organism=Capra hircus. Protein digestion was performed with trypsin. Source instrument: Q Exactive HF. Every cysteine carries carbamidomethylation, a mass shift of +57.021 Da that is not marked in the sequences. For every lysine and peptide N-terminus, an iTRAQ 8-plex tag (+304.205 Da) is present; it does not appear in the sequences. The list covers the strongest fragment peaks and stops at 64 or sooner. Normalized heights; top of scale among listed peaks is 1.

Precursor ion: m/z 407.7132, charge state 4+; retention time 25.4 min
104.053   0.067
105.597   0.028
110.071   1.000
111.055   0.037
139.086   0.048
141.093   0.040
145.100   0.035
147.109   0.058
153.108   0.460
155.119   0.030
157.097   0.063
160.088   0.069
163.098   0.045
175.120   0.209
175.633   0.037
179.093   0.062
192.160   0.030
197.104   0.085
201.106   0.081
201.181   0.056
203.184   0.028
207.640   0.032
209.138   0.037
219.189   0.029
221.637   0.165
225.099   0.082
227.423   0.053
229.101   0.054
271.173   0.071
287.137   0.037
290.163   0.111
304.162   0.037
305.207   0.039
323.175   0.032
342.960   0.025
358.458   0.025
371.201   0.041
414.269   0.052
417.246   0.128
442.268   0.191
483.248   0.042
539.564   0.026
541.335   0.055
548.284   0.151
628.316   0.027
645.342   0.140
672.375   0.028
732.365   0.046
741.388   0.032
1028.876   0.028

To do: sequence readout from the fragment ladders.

Given a precursor m/z of 407.7132 and a charge of 4+, the neutral mass equals 1626.824 Da.

y series, read from the C-terminus, beginning at water plus a proton (19.018):
y1 175.120: +156.102 = R
y2 304.162: +129.042 = E
y3 417.246: +113.084 = L/I
y4 548.284: +131.038 = M
y5 645.342: +97.058 = P
y6 732.365: +87.023 = S
Interval from the last y ion to the full peptide (MH+): 895.47 = a gap, not read here

We read the b series from the N-terminus, starting from a proton (1.007):
b1 442.268: +441.261 = H with the terminal +304.21
b2 541.335: +99.067 = V
b3 672.375: +131.040 = M

The complement of y 732.365 lies 224.10 from b 672.375: maybe H + S; order not shown

Sequence with mass gaps: HVM[224.10 Da]SPMLER. Each L may be isoleucine.

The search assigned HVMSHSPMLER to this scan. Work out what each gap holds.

224.10: SH, 224.091 by calculation
Its calculated mass is 1626.828 Da, and the precursor gives 1626.824.

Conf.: secure, 99%
Peaks accounted for: 104.05: immonium M | 110.07: immonium H | 175.12: y1 | 197.10: SH-CO internal | 201.11: PM-CO internal | 221.64: b1 2+ | 225.10: SH internal | 229.10: PM internal | 271.17: b2 2+ | 287.14: y2-NH3 | 304.16: y2 | 323.18: y5 2+ | 371.20: b4-H2O 2+ | 414.27: a1 | 417.25: y3 | 442.27: b1 | 483.25: b6-H2O 2+ | 541.34: b2 | 548.28: y4 | 628.32: y5-NH3 | 645.34: y5 | 672.38: b3 | 732.37: y6 | 741.39: b4-H2O